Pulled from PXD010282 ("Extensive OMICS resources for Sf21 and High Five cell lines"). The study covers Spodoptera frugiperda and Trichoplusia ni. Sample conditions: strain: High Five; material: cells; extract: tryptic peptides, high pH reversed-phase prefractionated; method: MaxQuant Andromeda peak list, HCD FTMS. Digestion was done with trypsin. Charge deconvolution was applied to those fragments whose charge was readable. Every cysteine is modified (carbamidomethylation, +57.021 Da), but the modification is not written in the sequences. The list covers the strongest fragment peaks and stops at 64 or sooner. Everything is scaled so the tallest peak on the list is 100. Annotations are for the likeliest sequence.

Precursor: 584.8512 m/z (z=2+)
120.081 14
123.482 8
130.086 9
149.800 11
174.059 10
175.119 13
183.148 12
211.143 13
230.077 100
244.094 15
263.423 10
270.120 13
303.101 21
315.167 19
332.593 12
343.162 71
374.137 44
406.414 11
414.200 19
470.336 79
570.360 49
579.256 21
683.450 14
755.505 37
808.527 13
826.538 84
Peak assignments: y4 470.34 | y7 +TAL 755.51 | y8 +A 826.54 | b2 +(carb)-DA 230.08 | b3 +L 343.16 | b4 +A 414.20 | y1-17 130.09 | y8-18 808.53 | a3 315.17 | internal LP-28 183.15 | internal LP 211.14
Possible identities:
1. (carb)-DALATALPLLK: 0.25
2. (carb)-DALATALPILK: 0.10
The sequence fits with Ile and with Leu.